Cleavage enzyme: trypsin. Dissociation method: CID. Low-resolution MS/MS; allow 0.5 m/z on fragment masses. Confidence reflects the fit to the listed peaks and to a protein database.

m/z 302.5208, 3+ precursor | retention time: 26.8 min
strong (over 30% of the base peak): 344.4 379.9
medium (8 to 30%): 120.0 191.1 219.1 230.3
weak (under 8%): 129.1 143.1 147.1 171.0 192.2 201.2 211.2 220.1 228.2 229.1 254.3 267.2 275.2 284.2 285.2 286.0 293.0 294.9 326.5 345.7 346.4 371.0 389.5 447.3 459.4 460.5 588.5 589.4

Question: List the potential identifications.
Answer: FAVELAKK (confidence 0.99)

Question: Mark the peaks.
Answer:
y3+ 346.4
y4+ 459.4
y4++ 230.3
y5+ 588.5
y6++ 344.4
y7++ 379.9
b2+ 219.1
b4+ 447.3
a2+ or y5-H2O+++ 191.1
imm. F 120.0
y4+ M+1 460.5
y5+ M+1 589.4

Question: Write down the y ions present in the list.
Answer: y3, y4, y5, y6 and y7.

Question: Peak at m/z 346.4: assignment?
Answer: Ion y3+ is the peak at m/z 346.4: the last 3 residues (AKK), charge 1+.